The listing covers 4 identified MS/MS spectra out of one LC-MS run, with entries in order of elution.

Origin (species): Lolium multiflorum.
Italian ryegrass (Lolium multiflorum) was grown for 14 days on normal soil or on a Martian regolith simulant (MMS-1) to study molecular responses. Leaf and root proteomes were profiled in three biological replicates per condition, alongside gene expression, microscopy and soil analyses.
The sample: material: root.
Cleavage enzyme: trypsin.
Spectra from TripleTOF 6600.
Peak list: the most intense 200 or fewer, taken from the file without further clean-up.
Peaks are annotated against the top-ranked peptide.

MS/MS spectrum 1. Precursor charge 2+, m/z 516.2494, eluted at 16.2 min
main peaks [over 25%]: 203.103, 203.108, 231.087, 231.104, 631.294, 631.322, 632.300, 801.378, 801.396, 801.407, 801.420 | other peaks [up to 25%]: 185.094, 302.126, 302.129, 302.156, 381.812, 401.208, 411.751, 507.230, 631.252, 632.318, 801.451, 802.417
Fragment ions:
- y5, 631.294
- y7 +AV, 801.396
- b2 +TE, 231.104
- b3 +A, 302.129
- b4 +V, 401.208
- a2, 203.103
- p-H2O(2+), 507.230
- y5 M+1, 632.300
Best candidate: TEAVPEEEK [90%]
Observed mass: 1030.484 Da | Residues the ladder does not order: T1-E2, P5-K9

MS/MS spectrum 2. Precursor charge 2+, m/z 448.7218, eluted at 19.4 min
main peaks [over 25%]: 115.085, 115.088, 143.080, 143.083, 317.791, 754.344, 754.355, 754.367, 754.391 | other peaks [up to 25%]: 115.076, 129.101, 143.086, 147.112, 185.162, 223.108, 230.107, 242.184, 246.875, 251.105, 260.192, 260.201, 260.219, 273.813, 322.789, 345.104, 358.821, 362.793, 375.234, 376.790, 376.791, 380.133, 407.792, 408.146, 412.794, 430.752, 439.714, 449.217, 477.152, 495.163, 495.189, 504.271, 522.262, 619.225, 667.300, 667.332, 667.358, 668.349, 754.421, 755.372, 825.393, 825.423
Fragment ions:
- y1 +K, 147.112
- y2 +I, 260.201
- y3 +D, 375.234
- y4 +E, 504.271
- y5 +Y, 667.332
- y6 +S, 754.367
- y7 +A, 825.393
- b2 +AA, 143.083
- b3 +S, 230.107
- y1-H2O, 129.101
- y2-H2O, 242.184
- b6-H2O, 619.225
- a2, 115.085
- p-H2O(2+), 439.714
- int(YED), 408.146
- y6 M+1, 755.372
Best candidate: AASYEDIK [99%]
Observed mass: 895.429 Da | Residues the ladder does not order: none

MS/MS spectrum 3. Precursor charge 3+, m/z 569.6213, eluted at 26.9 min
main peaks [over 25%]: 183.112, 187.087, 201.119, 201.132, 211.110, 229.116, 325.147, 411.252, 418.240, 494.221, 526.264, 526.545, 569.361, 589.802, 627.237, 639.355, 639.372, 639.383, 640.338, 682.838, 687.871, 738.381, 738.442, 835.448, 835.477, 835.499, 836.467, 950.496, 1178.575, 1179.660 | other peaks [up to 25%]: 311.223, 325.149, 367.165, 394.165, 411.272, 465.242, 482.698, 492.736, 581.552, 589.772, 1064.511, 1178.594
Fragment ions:
- y3 +VHR, 411.252
- y4 +D, 526.264
- y5 +I, 639.355
- y6 +V, 738.442
- y7 +P, 835.477
- y7(2+), 418.240
- y9 +DN, 1064.511
- y10 +N, 1178.594
- y10(2+), 589.802
- y12(2+) +SV, 682.838
- b2 +EV, 229.116
- b2-H2O, 211.110
- b3-H2O, 325.149
- a2, 201.119
- int(IDVH), 465.242
- y7 M+1, 836.467
Best candidate: EVNSVNDNPVIDVHR [99%]
Observed mass: 1705.842 Da | Residues the ladder does not order: E1-V2, S4-V5, D7-N8, V13-R15

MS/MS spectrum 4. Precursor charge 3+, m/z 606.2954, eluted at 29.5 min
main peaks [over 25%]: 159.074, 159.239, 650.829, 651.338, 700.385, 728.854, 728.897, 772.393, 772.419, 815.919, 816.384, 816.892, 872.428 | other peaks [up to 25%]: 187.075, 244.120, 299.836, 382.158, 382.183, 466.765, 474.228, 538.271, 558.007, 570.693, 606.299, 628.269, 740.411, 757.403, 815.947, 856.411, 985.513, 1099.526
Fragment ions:
- y6, 757.403
- y7 +D, 872.428
- y8 +L, 985.513
- y11(2+) +SVE, 650.829
- y12(2+) +V, 700.385
- y13(2+) +G, 728.854
- y14(2+) +S, 772.393
- y15(2+) +S, 815.919
- b2 +DA, 187.075
- a2, 159.074
- p(3+), 606.299
- y11(2+) M+1, 651.338
Best candidate: DASSGVSVELDEEARPR [99%]
Observed mass: 1815.864 Da | Residues the ladder does not order: D1-A2, S7-E9, E12-R17